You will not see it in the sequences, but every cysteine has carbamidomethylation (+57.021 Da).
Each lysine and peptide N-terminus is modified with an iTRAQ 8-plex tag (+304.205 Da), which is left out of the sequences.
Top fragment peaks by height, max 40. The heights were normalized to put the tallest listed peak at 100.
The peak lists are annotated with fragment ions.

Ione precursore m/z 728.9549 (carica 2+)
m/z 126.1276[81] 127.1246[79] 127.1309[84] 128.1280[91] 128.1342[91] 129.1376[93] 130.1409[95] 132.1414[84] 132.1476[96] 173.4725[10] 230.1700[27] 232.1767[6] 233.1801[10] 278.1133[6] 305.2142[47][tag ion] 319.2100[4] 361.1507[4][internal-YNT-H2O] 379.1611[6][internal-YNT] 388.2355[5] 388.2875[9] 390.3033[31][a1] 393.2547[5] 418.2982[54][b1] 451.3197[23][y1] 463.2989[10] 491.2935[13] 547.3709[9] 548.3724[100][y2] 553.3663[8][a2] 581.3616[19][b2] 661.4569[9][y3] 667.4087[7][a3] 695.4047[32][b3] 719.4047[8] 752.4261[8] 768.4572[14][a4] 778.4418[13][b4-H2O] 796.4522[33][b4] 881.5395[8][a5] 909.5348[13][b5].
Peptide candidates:
#1 LYNTLPK (prob. 99%)
Precursor mass error: +2.9 ppm; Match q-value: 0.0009; Protein: Eukaryotic peptide chain release factor subunit 1 (SUP45, P12385); Observed mass: 1455.895 Da

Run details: The sample originates from Saccharomyces cerevisiae. Peptides were generated by digestion with trypsin. The technique used to fragment the peptides was HCD.